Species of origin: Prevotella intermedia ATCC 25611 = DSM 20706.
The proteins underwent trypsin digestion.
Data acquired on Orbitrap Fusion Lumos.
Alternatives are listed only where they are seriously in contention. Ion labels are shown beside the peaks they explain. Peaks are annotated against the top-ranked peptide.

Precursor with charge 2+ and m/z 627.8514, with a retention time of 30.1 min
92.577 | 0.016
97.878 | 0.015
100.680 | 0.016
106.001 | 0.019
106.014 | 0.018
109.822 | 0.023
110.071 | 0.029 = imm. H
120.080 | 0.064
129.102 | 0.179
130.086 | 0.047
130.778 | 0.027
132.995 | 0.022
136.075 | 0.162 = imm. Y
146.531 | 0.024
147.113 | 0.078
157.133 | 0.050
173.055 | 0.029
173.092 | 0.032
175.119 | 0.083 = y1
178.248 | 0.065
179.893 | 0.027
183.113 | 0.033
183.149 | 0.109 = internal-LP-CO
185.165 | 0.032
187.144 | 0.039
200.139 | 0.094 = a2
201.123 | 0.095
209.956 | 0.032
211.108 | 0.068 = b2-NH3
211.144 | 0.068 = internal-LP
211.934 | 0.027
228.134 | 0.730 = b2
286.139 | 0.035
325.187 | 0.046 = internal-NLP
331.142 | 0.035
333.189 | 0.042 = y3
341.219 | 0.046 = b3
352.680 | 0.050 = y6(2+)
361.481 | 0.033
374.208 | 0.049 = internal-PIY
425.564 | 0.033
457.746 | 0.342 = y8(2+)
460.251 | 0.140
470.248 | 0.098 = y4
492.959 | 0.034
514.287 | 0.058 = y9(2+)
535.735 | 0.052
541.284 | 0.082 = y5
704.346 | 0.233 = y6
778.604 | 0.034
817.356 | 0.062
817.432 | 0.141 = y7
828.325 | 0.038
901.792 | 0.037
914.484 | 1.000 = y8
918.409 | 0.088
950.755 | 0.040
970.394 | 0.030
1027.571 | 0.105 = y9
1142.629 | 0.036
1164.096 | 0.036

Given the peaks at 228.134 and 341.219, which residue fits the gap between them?
A gap of 113.085 fits leucine or isoleucine (L/I), residue mass 113.084.

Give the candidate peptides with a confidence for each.
INLPIYAHGTR, 99%

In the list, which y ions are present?
y1, y3, y4, y5, y6, y7, y8 and y9.

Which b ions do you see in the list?
b2 and b3.